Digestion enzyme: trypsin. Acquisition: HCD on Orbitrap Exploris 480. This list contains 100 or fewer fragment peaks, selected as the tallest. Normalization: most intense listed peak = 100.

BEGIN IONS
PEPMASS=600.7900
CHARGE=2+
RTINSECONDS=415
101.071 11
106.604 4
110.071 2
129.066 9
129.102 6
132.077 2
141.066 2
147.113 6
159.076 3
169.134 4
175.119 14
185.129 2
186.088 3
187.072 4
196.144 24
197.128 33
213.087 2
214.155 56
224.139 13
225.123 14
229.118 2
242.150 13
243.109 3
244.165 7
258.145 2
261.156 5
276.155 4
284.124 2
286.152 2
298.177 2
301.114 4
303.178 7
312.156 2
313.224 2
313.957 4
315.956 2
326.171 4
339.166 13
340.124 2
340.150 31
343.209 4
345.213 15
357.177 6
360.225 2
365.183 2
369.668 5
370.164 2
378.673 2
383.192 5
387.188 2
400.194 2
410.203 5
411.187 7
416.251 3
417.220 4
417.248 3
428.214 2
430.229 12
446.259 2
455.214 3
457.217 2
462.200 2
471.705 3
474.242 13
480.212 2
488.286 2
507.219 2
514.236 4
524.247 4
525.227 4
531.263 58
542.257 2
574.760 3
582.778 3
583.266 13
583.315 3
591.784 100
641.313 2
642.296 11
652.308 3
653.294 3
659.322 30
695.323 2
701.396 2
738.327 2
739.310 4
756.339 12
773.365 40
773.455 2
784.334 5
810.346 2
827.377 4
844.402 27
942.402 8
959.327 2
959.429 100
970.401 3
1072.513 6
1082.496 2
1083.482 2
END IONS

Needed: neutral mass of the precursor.
1199.565 Da, which is the difference m/z − 1.00728 multiplied by 2.

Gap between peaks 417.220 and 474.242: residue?
The distance between the peaks is 57.022, which fits the residue mass of glycine (G), 57.021.

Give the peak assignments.
175.119 (y1); 303.178 (y2); 417.220 (y3); 474.242 (y4); 531.263 (y5); 659.322 (y6); 773.365 (y7); 387.188 (y7++); 844.402 (y8); 959.429 (y9); 1072.513 (y10); 242.150 (b2); 357.177 (b3); 428.214 (b4); 542.257 (b5); 286.152 (y2-NH3); 400.194 (y3-NH3); 457.217 (y4-NH3); 514.236 (y5-NH3); 642.296 (y6-NH3); 756.339 (y7-NH3); 378.673 (y7-NH3++); 827.377 (y8-NH3); 942.402 (y9-NH3); 471.705 (y9-NH3++); 224.139 (b2-H2O); 225.123 (b2-NH3); 339.166 (b3-H2O); 340.150 (b3-NH3); 410.203 (b4-H2O); 411.187 (b4-NH3); 524.247 (b5-H2O); 525.227 (b5-NH3); 652.308 (b6-H2O); 653.294 (b6-NH3); 101.071 (a1); 214.155 (a2); 591.784 (prec-H2O++); 159.076 (internal-DA-CO); 186.088 (internal-AN); 187.072 (internal-DA); 229.118 (internal-ID); 243.109 (internal-NQ); 301.114 (internal-DAN)

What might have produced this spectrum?
1. QIDANQGGNQR (0.99)

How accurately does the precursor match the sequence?
The theoretical m/z is 600.7894, which gives an error of +0.9 ppm.

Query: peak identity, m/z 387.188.
That's y7++ at m/z 387.188, in other words the last 7 residues (NQGGNQR), charge 2+.

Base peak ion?
m/z 959.429, ion y9, the last 9 residues (DANQGGNQR), charge 1+.